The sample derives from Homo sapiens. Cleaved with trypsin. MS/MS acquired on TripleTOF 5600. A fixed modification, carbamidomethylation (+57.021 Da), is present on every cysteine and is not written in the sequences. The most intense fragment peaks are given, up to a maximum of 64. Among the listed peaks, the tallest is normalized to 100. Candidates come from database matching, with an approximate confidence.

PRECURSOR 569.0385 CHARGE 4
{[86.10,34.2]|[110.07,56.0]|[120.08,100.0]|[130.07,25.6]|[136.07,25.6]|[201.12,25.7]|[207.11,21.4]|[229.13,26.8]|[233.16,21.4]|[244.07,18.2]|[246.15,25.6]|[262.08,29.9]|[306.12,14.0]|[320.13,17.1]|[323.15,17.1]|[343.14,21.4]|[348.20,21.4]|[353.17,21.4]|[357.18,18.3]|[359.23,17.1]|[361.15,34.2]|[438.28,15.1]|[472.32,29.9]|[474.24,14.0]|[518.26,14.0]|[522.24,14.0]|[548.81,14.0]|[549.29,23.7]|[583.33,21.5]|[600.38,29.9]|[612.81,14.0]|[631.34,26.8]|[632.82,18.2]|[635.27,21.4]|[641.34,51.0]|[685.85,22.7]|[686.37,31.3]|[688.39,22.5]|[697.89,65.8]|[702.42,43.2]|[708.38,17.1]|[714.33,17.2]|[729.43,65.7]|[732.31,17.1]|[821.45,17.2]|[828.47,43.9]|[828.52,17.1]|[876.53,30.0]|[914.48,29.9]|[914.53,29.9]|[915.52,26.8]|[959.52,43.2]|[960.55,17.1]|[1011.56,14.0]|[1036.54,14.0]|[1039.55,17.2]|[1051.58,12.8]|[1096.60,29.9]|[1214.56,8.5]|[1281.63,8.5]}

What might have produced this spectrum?
CTVIGGSGFLGQHMVEQLLAR - 0.99

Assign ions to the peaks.
359.23: y3 | 472.32: y4 | 600.38: y5 | 729.43: y6 | 959.52: y8 | 1096.60: y9 | 548.81: y9(2+) | 641.34: y11(2+) | 697.89: y12(2+) | 262.08: b2 | 361.15: b3 | 474.24: b4 | 229.13: y2-NH3 | 632.82: y11-NH3(2+) | 244.07: b2-H2O | 343.14: b3-H2O | 714.33: b8-H2O | 201.12: internal TV | 323.15: internal GQH | 86.10: Imm-L/I | 110.07: Imm-H | 120.08: Imm-F